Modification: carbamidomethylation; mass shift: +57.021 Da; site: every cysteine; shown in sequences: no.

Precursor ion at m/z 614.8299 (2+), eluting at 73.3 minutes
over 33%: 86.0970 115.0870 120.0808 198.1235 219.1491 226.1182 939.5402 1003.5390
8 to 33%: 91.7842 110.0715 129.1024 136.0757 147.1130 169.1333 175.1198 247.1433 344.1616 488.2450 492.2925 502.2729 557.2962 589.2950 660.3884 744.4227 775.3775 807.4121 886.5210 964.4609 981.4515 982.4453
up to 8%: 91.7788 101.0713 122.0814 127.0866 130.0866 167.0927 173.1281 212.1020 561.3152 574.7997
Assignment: PQPVM(ox)VTWVR
Estimated probability: 0.99
Competing matches: none in contention
Modifications: oxidation on M5 | Molecular formula: C56H89N15O14S | Calculated mass: 1227.6434 Da | Matched intensity: 42% | Bond coverage: 5 of 9 | Protein match: Cell adhesion molecule 1 (Cadm1, Q8R5M8)
Fragment annotation: 175.1198: y1, 561.3152: y4, 660.3884: y5, 807.4121: y6, 1003.5390: y8, 502.2729: y8 2+, 226.1182: b2, 939.5402: y8-CH4SO, 557.2962: y9-H2O 2+, 198.1235: a2, 344.1616: int PVM(ox), 101.0713: imm. Q

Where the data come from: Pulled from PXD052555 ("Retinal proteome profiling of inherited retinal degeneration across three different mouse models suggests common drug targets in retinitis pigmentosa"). The sample is from Mus musculus. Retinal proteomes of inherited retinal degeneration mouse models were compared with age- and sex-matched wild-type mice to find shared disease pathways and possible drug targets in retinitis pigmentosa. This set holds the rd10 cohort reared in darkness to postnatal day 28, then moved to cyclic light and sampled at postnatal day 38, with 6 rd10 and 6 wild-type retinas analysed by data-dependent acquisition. Sample details: material: retina; genotype: wild type; health: healthy; time: postnatal day 38; setting: dark rearing to postnatal day 28, then cyclic light rearing for 9 days; sex: male. enzyme=trypsin. Instrument: Q Exactive, HCD.